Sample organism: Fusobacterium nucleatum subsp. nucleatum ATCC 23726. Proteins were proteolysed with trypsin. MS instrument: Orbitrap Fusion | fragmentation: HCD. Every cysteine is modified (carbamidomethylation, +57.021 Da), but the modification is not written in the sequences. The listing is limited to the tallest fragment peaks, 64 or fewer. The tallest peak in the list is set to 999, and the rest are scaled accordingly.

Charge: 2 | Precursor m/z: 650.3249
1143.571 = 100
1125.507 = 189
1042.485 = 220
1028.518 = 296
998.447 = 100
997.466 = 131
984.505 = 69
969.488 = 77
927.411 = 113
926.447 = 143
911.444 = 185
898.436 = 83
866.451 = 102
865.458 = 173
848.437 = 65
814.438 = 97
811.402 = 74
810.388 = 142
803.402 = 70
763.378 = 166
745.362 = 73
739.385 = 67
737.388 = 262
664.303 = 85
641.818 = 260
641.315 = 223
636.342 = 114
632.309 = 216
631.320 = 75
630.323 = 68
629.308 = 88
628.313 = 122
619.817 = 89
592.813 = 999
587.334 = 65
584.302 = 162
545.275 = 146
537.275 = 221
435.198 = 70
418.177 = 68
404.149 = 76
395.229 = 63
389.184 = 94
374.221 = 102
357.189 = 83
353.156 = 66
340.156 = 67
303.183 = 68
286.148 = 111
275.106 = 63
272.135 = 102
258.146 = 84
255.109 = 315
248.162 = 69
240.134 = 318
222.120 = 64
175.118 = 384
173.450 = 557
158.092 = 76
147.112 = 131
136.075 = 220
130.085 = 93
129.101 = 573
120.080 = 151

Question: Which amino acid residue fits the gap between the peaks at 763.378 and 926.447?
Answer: The observed gap, 163.069, agrees with the residue mass of tyrosine (Y), 163.063.

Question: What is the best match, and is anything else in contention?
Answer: DRYQTVYAQR
Match confidence: high, 99%

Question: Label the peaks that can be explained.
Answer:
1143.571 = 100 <unassigned>
1125.507 = 189 <unassigned>
1042.485 = 220 <unassigned>
1028.518 = 296 <y8>
998.447 = 100 <unassigned>
997.466 = 131 <b8>
984.505 = 69 <unassigned>
969.488 = 77 <unassigned>
927.411 = 113 <unassigned>
926.447 = 143 <b7>
911.444 = 185 <unassigned>
898.436 = 83 <a7>
866.451 = 102 <unassigned>
865.458 = 173 <y7>
848.437 = 65 <y7-17>
814.438 = 97 <unassigned>
811.402 = 74 <unassigned>
810.388 = 142 <unassigned>
803.402 = 70 <unassigned>
763.378 = 166 <b6>
745.362 = 73 <b6-18>
739.385 = 67 <unassigned>
737.388 = 262 <y6>
664.303 = 85 <b5>
641.818 = 260 <precursor-17^2+>
641.315 = 223 <precursor-18^2+>
636.342 = 114 <y5>
632.309 = 216 <unassigned>
631.320 = 75 <unassigned>
630.323 = 68 <unassigned>
629.308 = 88 <unassigned>
628.313 = 122 <unassigned>
619.817 = 89 <unassigned>
592.813 = 999 <y9^2+>
587.334 = 65 <unassigned>
584.302 = 162 <y9-17^2+>
545.275 = 146 <unassigned>
537.275 = 221 <y4>
435.198 = 70 <b3>
418.177 = 68 <b3-17>
404.149 = 76 <unassigned>
395.229 = 63 <unassigned>
389.184 = 94 <unassigned>
374.221 = 102 <y3>
357.189 = 83 <y3-17>
353.156 = 66 <unassigned>
340.156 = 67 <unassigned>
303.183 = 68 <y2>
286.148 = 111 <y2-17>
275.106 = 63 <unassigned>
272.135 = 102 <b2>
258.146 = 84 <unassigned>
255.109 = 315 <b2-17>
248.162 = 69 <unassigned>
240.134 = 318 <unassigned>
222.120 = 64 <unassigned>
175.118 = 384 <y1>
173.450 = 557 <unassigned>
158.092 = 76 <y1-17>
147.112 = 131 <unassigned>
136.075 = 220 <imm(Y)>
130.085 = 93 <unassigned>
129.101 = 573 <unassigned>
120.080 = 151 <unassigned>

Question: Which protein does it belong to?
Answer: S-adenosylmethionine:tRNA ribosyltransferase-isomerase (queA, Q8R620), residues 172 to 181.

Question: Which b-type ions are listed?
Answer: b2, b3, b5, b6, b7 and b8.

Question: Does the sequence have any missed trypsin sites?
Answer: 1, located after R2.